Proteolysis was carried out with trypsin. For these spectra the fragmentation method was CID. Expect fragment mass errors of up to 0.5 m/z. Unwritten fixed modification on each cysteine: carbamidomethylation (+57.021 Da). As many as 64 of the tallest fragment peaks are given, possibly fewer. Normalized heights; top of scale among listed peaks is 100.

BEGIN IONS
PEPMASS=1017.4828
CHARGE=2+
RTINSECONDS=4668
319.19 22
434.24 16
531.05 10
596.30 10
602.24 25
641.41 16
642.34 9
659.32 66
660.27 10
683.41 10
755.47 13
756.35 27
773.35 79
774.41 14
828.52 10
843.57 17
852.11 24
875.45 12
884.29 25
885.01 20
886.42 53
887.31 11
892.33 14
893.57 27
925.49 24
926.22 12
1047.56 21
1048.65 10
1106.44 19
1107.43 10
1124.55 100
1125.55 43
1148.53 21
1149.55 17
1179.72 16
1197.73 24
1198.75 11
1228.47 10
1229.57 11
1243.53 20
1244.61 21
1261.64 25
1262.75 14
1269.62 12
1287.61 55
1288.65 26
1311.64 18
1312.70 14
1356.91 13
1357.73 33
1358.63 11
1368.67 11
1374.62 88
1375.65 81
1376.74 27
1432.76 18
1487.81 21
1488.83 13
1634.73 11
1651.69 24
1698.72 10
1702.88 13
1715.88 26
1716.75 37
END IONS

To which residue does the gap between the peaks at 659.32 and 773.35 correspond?
Gap: 114.03 | Match: asparagine (N) | Residue mass: 114.04

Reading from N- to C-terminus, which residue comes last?
Residue: lysine (K).

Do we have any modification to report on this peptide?
Yes, the following: oxidation on M3.

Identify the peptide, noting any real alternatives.
ALM(ox)TNLSYHTLNGPADGDK
Est. probability: 0.99

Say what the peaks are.
319.19 y3, 434.24 y4, 602.24 y6, 659.32 y7, 773.35 y8, 886.42 y9, 1124.55 y11, 1287.61 y12, 1374.62 y13, 1487.81 y14, 1702.88 y16, 852.11 y16 2+, 925.49 y17 2+, 1047.56 b9, 1148.53 b10, 1261.64 b11, 1432.76 b13, 1715.88 b16, 756.35 y8-NH3, 1269.62 y12-H2O, 1243.53 b11-H2O, 1244.61 b11-NH3, 1357.73 b12-H2O, 1698.72 b16-NH3, 774.41 y8 isotope, 887.31 y9 isotope, 1048.65 b9 isotope, 1125.55 y11 isotope, 1149.55 b10 isotope, 1262.75 b11 isotope, 1288.65 y12 isotope, 1488.83 y14 isotope

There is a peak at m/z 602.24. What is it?
Ion y6 is the peak at m/z 602.24: the last 6 residues (PADGDK), charge 1+.

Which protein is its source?
Porin (Bd0459, Q6MQK7, Bdellovibrio bacteriovorus), residues 202 to 220.